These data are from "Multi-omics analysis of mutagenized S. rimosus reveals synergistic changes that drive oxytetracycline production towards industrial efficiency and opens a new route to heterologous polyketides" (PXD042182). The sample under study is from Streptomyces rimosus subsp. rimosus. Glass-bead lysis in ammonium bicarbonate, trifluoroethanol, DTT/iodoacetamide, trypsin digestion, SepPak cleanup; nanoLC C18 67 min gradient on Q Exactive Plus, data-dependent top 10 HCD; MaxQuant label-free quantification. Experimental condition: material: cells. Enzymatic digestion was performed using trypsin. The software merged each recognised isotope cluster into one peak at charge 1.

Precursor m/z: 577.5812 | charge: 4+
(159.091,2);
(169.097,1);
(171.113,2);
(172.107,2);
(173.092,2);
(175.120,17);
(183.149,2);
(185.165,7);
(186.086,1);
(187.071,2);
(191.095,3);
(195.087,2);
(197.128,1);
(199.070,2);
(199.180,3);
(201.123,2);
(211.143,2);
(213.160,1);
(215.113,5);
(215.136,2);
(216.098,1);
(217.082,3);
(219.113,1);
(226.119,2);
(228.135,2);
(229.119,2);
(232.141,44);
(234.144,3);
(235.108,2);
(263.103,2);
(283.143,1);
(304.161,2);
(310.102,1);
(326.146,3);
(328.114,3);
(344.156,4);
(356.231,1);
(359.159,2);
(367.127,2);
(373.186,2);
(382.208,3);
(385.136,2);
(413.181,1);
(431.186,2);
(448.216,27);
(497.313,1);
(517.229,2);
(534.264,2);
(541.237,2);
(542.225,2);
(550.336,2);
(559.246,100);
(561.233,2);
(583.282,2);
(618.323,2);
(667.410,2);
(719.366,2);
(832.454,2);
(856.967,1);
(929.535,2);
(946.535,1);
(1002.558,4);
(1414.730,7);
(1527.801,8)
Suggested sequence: VLGGLGVAIISTSHGLLTGQQASK
Confidence: very likely, 90%
Formula: C101H175N29O32
Backbone bonds with an ion: 10 of 23
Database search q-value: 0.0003
From protein: Small ribosomal subunit protein uS8 (rpsH, A0ABY3Z466)
Residues: 97-120
Species: Streptomyces rimosus
Observed mass: 2306.296 Da
Order not fixed by the main ion series: V1-L2, G3-G6, V7-A8, S11-H14, G15-L16, G19-A22, S23-K24
Fragment matches: y2 at 234.14, y6 at 618.32, y7 at 719.37, y8 at 832.45, y10 at 1002.56, y14 at 1414.73, y15 at 1527.80, b2 at 213.16, b6 at 497.31, b8 at 667.41, b20-NH3++ at 929.54, a2 at 185.17